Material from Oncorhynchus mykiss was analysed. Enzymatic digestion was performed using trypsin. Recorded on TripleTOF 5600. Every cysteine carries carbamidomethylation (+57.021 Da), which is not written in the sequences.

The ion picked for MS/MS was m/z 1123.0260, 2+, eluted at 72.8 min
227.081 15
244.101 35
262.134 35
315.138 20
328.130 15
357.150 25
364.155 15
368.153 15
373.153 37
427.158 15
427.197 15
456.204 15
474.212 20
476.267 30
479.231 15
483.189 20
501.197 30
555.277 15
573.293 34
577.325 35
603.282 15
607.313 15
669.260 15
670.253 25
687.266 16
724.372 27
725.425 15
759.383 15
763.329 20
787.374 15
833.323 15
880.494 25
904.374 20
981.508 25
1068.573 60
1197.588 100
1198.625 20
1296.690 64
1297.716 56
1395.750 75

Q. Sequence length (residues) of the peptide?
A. A total of 21 residues.

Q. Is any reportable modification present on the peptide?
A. Nope.

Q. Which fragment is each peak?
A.
476.267: y4
577.325: y5 +T
880.494: y8 +GVF
981.508: y9 +T
1068.573: y10 +S
1197.588: y11 +E
1296.690: y12 +V
1395.750: y13 +V
373.153: b3 +WGE
687.266: b7
669.260: b7-H2O

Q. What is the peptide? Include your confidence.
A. WGEAGADYVVESTGVFTTIDK
How sure: 90%

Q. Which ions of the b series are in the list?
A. b3 and b7.

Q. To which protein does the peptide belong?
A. Glyceraldehyde-3-phosphate dehydrogenase (A0A8C7UCP1), residues 98 to 118; it is shared, with other genes numbering 8.

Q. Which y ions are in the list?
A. y4, y5, y8, y9, y10, y11, y12 and y13.

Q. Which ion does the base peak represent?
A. Assignment for m/z 1197.588: y11, i.e. the last 11 residues (ESTGVFTTIDK), charge 1+.